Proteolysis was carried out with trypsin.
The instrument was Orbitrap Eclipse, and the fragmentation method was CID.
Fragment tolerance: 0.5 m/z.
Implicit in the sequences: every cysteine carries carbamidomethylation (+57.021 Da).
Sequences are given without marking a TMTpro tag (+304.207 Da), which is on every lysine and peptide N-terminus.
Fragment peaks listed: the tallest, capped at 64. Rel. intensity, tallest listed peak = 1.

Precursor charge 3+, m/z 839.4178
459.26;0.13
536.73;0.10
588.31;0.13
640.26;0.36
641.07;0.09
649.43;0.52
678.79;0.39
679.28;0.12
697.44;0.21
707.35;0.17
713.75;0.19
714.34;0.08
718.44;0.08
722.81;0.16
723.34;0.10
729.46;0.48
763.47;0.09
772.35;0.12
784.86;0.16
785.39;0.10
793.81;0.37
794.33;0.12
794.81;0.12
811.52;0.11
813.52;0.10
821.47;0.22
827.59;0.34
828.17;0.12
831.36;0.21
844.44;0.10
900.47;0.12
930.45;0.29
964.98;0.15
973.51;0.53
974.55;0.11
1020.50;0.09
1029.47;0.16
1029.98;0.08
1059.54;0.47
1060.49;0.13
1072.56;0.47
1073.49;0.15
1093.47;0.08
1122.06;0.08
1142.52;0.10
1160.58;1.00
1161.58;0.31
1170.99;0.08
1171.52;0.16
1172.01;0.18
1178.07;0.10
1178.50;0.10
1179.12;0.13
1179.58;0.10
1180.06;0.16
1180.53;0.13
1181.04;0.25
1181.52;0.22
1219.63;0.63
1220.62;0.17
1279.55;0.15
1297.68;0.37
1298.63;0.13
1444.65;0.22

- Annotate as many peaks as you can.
  - y(4), 459.26
- y(5), 588.31
- y(7), 831.36
- y(8), 930.45
- y(9), 1059.54
- y(10), 1160.58
- y(11), 1297.68
- y(11)^2, 649.43
- y(12), 1444.65
- y(12)^2, 722.81
- y(13)^2, 772.35
- b(3), 640.26
- b(4), 697.44
- b(5), 844.44
- b(6), 973.51
- b(7), 1072.56
- b(8), 1219.63
- b(9)^2, 678.79
- b(10)^2, 729.46
- b(11)^2, 793.81
- b(13)^2, 900.47
- b(14)^2, 964.98
- b(15)^2, 1029.47
- b(16)^2, 1093.47
- b(17)^2, 1122.06
- b(18)^2, 1171.52
- y(10)-H2O, 1142.52
- y(13)-H2O^2, 763.47
- b(11)-H2O^2, 784.86
- y(17)^2 or b(15)-H2O^2, 1020.50
- b(3) 13C, 641.07
- b(6) 13C, 974.55
- y(9) 13C, 1060.49
- b(7) 13C, 1073.49
- y(10) 13C, 1161.58
- b(8) 13C, 1220.62
- y(11) 13C, 1298.63

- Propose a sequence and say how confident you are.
  ATYGFEVFHTEVNEEQGVR [99%]

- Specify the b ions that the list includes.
  b3, b4, b5, b6, b7, b8, b9, b10, b11, b13, b14, b15, b16, b17 and b18.

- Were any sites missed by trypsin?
  There are none.

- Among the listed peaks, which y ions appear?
  y4, y5, y7, y8, y9, y10, y11, y12 and y13.